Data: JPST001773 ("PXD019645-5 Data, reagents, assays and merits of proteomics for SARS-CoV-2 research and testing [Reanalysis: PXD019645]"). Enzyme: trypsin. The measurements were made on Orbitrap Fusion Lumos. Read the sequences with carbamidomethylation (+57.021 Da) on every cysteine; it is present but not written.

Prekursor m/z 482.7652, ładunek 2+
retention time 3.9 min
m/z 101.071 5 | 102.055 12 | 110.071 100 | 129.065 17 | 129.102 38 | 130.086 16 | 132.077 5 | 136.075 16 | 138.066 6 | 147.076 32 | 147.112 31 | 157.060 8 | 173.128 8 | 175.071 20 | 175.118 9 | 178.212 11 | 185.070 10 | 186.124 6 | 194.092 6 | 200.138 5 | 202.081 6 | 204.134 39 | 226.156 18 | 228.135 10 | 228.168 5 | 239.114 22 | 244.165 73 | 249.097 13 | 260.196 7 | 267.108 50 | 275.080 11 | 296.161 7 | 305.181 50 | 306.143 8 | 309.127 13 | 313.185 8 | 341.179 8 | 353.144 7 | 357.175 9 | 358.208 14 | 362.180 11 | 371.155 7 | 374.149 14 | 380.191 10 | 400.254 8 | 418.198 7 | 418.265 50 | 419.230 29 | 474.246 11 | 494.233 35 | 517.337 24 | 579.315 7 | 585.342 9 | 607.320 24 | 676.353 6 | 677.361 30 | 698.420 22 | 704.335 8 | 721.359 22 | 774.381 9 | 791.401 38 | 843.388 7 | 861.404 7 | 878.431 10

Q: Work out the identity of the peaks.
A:
110.07: Imm-H
244.17: y2
267.11: b2
129.10: y1-H2O
494.23: b4
147.11: y1
607.32: b5
721.36: b6
698.42: y6
239.11: a2
226.16: y2-H2O
130.09: y1-NH3
358.21: y3
249.10: b2-H2O
102.06: Imm-E
362.18: b3-H2O
474.25: p-NH3^2
380.19: b3
228.14: LN internal
585.34: y5
357.18: ELN internal
341.18: y3-NH3
704.34: b6-NH3
200.14: LN-CO internal

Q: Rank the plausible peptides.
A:
1. HELNINPK | almost certain, 99%

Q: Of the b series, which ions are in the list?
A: b2, b3, b4, b5 and b6.

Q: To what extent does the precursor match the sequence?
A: By calculation the m/z is 482.7642, which means an error of +2.1 ppm.

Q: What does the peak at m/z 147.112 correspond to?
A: m/z 147.112 = y1; the last residue (K), charge 1+.